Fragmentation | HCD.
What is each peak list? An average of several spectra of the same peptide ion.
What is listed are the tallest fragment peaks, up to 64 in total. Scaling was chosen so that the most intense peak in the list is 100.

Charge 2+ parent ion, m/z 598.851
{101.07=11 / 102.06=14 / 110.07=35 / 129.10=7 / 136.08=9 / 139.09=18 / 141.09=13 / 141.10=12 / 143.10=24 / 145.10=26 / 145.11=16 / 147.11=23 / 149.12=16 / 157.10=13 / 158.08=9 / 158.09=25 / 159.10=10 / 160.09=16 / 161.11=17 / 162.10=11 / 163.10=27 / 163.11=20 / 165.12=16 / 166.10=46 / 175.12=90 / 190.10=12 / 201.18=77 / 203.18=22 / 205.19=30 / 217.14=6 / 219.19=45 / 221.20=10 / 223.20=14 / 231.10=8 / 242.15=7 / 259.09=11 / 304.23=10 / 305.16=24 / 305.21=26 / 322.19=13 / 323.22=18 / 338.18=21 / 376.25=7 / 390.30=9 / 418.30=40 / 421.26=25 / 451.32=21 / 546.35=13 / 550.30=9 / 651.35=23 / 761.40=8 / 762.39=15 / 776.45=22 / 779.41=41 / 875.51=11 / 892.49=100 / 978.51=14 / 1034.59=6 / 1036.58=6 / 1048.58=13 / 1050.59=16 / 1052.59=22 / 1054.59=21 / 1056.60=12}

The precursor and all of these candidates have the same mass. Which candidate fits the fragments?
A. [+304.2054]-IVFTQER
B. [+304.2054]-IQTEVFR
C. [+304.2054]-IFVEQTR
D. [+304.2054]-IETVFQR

Candidate B. Matching the b and y ions to the spectrum gives 3 for A, 10 for B, 3 for C and 3 for D.

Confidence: 99%
Ion assignments: 175.12 = y1, 779.41 = y6, 418.30 = b1, 305.21 = intact tag, 421.26 = y3, 158.09 = y1-17, 305.16 = y2-17, 651.35 = y5, 776.45 = b4, 762.39 = y6-17, 102.06 = imm. E, 322.19 = y2, 546.35 = b2, 101.07 = imm. Q, 875.51 = b5, 390.30 = a1, 550.30 = y4, 761.40 = y6-18